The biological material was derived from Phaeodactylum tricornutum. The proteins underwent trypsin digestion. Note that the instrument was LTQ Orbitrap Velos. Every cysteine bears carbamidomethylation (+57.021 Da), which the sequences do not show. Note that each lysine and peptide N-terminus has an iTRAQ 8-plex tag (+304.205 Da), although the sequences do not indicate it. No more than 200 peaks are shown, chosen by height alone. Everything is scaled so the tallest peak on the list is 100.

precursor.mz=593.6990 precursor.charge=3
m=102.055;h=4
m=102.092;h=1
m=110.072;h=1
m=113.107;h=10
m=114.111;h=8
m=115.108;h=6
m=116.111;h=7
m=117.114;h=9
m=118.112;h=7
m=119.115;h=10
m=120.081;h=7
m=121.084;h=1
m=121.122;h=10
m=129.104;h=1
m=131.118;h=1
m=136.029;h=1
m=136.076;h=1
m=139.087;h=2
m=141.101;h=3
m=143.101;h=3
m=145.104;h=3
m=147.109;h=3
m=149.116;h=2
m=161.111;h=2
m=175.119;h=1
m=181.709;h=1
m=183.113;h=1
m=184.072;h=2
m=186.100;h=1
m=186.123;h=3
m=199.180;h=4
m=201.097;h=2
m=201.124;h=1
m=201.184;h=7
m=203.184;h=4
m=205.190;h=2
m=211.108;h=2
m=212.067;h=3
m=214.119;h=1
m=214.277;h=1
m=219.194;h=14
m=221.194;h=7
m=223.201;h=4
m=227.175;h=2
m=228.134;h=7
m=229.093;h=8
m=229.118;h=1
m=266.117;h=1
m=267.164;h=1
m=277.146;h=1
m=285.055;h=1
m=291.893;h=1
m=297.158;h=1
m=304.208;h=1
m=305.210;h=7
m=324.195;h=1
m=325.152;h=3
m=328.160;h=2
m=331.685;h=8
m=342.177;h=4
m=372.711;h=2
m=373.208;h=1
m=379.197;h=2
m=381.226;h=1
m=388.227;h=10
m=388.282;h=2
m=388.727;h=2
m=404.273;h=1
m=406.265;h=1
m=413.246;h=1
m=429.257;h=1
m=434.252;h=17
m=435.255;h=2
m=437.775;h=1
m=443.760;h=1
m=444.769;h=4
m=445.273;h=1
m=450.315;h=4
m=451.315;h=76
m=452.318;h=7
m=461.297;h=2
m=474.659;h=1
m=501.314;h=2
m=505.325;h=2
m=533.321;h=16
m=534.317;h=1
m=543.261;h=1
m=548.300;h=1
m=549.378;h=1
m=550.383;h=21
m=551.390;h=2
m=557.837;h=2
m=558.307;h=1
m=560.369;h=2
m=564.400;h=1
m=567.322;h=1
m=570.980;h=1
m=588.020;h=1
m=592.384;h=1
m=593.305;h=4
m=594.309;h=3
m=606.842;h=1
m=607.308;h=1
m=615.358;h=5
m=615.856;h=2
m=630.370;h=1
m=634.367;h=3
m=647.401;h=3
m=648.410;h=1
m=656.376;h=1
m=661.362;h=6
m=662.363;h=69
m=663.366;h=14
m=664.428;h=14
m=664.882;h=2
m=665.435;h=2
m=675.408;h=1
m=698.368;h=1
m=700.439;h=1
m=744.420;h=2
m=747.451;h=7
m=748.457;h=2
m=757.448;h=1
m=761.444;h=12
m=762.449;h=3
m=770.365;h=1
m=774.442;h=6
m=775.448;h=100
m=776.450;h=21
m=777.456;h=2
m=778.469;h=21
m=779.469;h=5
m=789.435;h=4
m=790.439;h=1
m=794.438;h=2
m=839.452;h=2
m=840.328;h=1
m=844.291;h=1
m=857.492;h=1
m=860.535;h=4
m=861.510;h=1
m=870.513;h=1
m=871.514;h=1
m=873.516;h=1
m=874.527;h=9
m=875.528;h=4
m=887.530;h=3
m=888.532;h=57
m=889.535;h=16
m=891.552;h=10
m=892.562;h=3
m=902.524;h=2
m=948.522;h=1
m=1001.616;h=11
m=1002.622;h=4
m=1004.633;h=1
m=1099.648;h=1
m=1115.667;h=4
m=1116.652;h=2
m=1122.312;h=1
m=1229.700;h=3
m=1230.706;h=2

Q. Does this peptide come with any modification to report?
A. No reportable modification.

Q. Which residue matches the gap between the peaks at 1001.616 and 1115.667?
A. Delta = 114.051; match: asparagine (N) (residue mass 114.043).

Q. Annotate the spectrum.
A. immonium E = 102.055 | reporter = 113.107 | reporter = 114.111 | reporter = 115.108 | reporter = 116.111 | reporter = 117.114 | reporter = 118.112 | reporter = 119.115 | reporter = 121.122 | internal NV-CO = 186.123 | internal LI-CO = 199.180 | internal NN-CO = 201.097 | internal VE-CO = 201.124 | internal VE-H2O = 211.108 | internal NV = 214.119 | internal LI = 227.175 | internal LN = 228.134 | internal NN = 229.093 | internal VE = 229.118 | cleaved tag = 305.210 | internal NNV = 328.160 | internal LNN = 342.177 | y4-NH3++ = 381.226 | b1 = 434.252 | b1 13C = 435.255 | y1 = 451.315 | y1 13C = 452.318 | a2 = 505.325 | b2 = 533.321 | y2 = 550.383 | y2 13C = 551.390 | parent-NH3+++ = 588.020 | a3 = 634.367 | y3-NH3 = 647.401 | y3-NH3 13C = 648.410 | b3 = 662.363 | b3 13C = 663.366 | y3 = 664.428 | y3 13C = 665.435 | a4 = 747.451 | a4 13C = 748.457 | y4-NH3 = 761.444 | y4-NH3 13C = 762.449 | b4 = 775.448 | b4 13C = 776.450 | b4 13C2 = 777.456 | y4 = 778.469 | y4 13C = 779.469 | a5 = 860.535 | b5-H2O = 870.513 | b5-H2O 13C = 871.514 | y5-NH3 = 874.527 | y5-NH3 13C = 875.528 | b5 = 888.532 | b5 13C = 889.535 | y5 = 891.552 | y5 13C = 892.562 | b6 = 1001.616 | b6 13C = 1002.622 | y6 = 1004.633 | b7 = 1115.667 | b8 = 1229.700 | b8 13C = 1230.706

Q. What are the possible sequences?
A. EVELILNNVK
Confidence: 99%

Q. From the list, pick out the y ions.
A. y1, y2, y3, y4, y5 and y6.